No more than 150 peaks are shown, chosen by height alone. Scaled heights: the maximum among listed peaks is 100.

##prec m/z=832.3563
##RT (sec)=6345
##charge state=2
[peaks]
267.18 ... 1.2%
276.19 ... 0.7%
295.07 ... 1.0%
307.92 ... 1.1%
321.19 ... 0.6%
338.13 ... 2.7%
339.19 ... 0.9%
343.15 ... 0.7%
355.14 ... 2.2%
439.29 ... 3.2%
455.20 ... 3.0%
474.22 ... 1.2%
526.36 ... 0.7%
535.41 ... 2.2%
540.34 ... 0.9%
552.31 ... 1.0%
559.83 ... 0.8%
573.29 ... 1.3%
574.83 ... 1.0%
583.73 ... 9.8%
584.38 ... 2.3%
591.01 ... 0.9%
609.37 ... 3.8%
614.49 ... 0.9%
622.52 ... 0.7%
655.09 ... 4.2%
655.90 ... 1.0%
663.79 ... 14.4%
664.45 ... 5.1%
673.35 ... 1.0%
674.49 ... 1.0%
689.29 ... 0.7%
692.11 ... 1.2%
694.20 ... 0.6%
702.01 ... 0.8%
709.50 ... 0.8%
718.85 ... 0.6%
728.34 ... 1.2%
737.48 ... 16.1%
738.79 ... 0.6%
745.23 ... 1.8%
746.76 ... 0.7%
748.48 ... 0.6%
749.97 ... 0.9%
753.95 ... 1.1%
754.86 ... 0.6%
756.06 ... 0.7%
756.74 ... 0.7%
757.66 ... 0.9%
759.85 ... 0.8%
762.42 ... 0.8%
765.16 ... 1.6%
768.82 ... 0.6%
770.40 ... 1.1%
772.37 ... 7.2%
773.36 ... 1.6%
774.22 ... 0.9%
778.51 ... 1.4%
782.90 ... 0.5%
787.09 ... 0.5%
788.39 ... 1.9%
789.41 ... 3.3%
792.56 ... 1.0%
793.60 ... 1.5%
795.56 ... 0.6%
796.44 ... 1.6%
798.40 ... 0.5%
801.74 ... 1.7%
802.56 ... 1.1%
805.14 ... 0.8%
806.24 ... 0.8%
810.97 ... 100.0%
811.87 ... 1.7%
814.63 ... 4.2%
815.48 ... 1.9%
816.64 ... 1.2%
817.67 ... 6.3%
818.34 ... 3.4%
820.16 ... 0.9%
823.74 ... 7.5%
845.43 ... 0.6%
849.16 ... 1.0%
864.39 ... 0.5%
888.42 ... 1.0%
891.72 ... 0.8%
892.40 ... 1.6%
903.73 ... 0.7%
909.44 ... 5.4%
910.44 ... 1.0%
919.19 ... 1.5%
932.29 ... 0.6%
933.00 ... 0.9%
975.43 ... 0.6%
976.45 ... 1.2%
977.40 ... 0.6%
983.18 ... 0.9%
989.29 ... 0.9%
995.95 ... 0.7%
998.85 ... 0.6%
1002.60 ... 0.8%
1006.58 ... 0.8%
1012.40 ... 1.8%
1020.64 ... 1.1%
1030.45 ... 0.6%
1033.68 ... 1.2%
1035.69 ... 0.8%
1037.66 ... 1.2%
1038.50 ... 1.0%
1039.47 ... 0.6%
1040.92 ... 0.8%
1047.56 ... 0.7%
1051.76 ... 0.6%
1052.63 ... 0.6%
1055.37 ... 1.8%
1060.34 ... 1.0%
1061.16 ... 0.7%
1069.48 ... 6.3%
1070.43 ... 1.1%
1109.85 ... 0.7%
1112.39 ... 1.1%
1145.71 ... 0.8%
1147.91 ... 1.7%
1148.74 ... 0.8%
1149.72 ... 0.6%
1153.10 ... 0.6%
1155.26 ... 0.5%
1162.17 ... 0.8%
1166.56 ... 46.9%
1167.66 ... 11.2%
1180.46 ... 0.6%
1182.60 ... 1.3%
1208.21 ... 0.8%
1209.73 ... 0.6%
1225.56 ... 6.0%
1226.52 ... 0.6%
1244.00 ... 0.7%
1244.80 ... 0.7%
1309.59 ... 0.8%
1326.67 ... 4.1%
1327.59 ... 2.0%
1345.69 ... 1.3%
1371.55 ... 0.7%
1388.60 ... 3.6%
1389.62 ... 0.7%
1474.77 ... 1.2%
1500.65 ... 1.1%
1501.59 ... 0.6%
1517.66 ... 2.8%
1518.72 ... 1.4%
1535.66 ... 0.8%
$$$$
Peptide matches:
- (+43.01)-FFC(+57.02)PC(+57.02)HYGLYEK: 85%
Modifications: carbamylation on the N-terminus, carbamidomethylation on C3 and carbamidomethylation on C5
Explained intensity: 38%
Cleavages seen: 10 of 11
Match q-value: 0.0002
Protein's organism: Bacillus subtilis
Neutral mass: 1662.698 Da
Order taken from the database: G8-L9
Fragment assignments:
338.13	b2
439.29	y3
455.20	y7^2
583.73	y9^2
609.37	y5
663.79	y10^2
737.48	y11^2
772.37	y6
773.36	y6 M+1
909.44	y7
910.44	y7 M+1
1069.48	y8
1070.43	y8 M+1
1166.56	y9
1167.66	y9 M+1
1225.56	b9
1226.52	b9 M+1
1326.67	y10
1327.59	y10 M+1
1388.60	b10
1389.62	b10 M+1
1517.66	b11
1518.72	b11 M+1

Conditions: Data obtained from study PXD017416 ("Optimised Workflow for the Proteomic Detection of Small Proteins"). Species: Bacillus subtilis subsp. subtilis str. 168. The sample: strain: 168 trp+; material: cells; extract: Lys-C digest; method: LTQ Orbitrap Elite, CID. Fragmentation method: CID. Low-resolution MS/MS; allow 0.5 m/z on fragment masses.